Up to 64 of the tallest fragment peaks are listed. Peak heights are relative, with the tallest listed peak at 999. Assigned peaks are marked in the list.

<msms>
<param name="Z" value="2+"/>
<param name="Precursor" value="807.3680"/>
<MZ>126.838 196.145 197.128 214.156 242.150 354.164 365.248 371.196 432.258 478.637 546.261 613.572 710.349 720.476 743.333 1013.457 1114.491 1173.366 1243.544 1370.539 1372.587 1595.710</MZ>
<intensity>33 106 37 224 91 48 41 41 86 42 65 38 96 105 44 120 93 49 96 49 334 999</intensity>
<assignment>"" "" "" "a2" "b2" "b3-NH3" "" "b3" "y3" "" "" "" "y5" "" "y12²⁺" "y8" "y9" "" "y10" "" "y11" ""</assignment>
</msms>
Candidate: QIEETTSDYDREK (prob. 99%)
Theoretical neutral mass: 1612.7217 Da | Precursor mass error: -0.1 ppm | Share of listed intensity explained: 45% | Bond coverage: 7 of 12 | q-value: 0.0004 | From protein: Chaperonin GroEL (groEL, P30718) | Position in protein: 352-364 | Taxon: Pseudomonas aeruginosa | Observed mass: 1612.721 Da | Residues whose order the peaks leave open: T6-D8, Y9-D10, R11-K13

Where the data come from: Sample: Pseudomonas aeruginosa BWHPSA046. Experimental condition: strain: PAO1; material: total cell lysate; extract: streptavidin enrichment of desthiobiotin-clicked proteins. The protease here was trypsin. Run on Q Exactive Plus. Where isotope peaks gave a fragment's charge, it was converted to its singly charged m/z.